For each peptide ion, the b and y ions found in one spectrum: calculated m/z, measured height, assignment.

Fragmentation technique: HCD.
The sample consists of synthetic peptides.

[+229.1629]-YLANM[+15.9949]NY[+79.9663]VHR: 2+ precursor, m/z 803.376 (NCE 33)
175.119 : 100 (y1)
312.178 : 23 (y2)
393.234 : 79 (b1)
411.246 : 8 (y3)
506.318 : 52 (b2)
577.355 : 34 (b3)
607.263 : 2 (y9++)
654.276 : 6 (y4)
691.398 : 21 (b4)
716.320 : 5 (b9++)
768.319 : 14 (y5)
838.433 : 3 (b5)
915.354 : 4 (y6)
952.476 : 3 (b6)
1029.397 : 7 (y7)
1100.434 : 9 (y8)
1195.506 : 4 (b7)
1213.518 : 8 (y9)
1294.574 : 4 (b8)
1431.633 : 6 (b9)

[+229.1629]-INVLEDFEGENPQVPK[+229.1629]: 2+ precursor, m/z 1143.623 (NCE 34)
343.254 : 8 (b1)
376.276 : 7 (y1)
457.297 : 9 (b2)
473.328 : 100 (y2)
556.366 : 11 (b3)
572.397 : 8 (y3)
669.450 : 8 (b4)
797.508 : 13 (y5)
798.492 : 9 (b5)
911.551 : 3 (y6)
913.519 : 12 (b6)
1060.588 : 3 (b7)
1097.615 : 2 (y8)
1189.630 : 5 (b8)
1246.652 : 2 (b9)
1373.726 : 1 (y10)
1375.694 : 4 (b10)
1489.737 : 5 (b11)

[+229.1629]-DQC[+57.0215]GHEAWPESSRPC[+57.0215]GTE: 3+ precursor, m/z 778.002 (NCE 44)
148.060 : 8 (y1)
345.197 : 42 (b1)
414.187 : 67 (b5++)
466.160 : 5 (y4)
473.256 : 24 (b2)
478.708 : 34 (b6++)
514.227 : 6 (b7++)
563.213 : 21 (y5)
633.286 : 40 (b3)
690.308 : 100 (b4)
719.314 : 2 (y6)
806.346 : 3 (y7)
827.367 : 9 (b5)
893.378 : 13 (y8)
956.409 : 6 (b6)
1022.421 : 9 (y9)
1027.446 : 3 (b7)
1119.474 : 24 (y10)
1376.590 : 2 (y12)

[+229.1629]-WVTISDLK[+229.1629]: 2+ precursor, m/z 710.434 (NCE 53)
376.276 : 27 (y1)
416.250 : 100 (b1)
489.360 : 27 (y2)
515.318 : 32 (b2)
604.387 : 4 (y3)
616.366 : 17 (b3)
691.419 : 5 (y4)
804.503 : 1 (y5)
816.482 : 1 (b5)
905.551 : 1 (y6)
931.509 : 1 (b6)

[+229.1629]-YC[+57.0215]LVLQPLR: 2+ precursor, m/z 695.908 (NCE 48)
175.119 : 86 (y1)
288.203 : 4 (y2)
385.256 : 29 (y3)
393.234 : 40 (b1)
513.314 : 7 (y4)
553.264 : 92 (b2)
626.398 : 7 (y5)
666.348 : 100 (b3)
725.467 : 10 (y6)
765.417 : 63 (b4)
838.551 : 4 (y7)
878.501 : 16 (b5)
998.582 : 8 (y8)
1006.559 : 4 (b6)

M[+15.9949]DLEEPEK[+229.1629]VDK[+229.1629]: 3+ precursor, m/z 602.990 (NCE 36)
263.070 : 30 (b2)
376.154 : 20 (b3)
376.276 : 24 (y1)
474.318 : 12 (y4++)
491.303 : 9 (y2)
505.196 : 4 (b4)
538.839 : 6 (y5++)
587.366 : 100 (y6++)
590.371 : 7 (y3)
651.887 : 25 (y7++)
716.408 : 36 (y8++)
772.950 : 16 (y9++)
830.464 : 6 (y10++)
1173.724 : 1 (y6)

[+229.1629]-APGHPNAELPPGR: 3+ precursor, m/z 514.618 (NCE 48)
175.119 : 27 (y1)
213.627 : 3 (y4++)
232.140 : 5 (y2)
296.674 : 14 (b4++)
301.207 : 98 (b1)
329.193 : 25 (y3)
345.200 : 1 (b5++)
398.260 : 15 (b2)
402.222 : 15 (b6++)
426.246 : 76 (y4)
437.740 : 6 (b7++)
455.282 : 100 (b3)
502.262 : 4 (b8++)
539.330 : 28 (y5)
592.340 : 28 (b4)
668.373 : 7 (y6)
739.410 : 11 (y7)
853.453 : 10 (y8)
950.505 : 5 (y9)

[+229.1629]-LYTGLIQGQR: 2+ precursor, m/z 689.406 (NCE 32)
175.119 : 78 (y1)
303.178 : 3 (y2)
343.254 : 80 (b1)
360.199 : 7 (y3)
488.258 : 11 (y4)
506.318 : 34 (b2)
601.342 : 8 (y5)
607.365 : 19 (b3)
664.387 : 23 (b4)
714.426 : 4 (y6)
771.447 : 29 (y7)
777.471 : 65 (b5)
872.495 : 45 (y8)
890.555 : 52 (b6)
1018.613 : 32 (b7)
1035.558 : 100 (y9)
1075.635 : 9 (b8)
1203.693 : 25 (b9)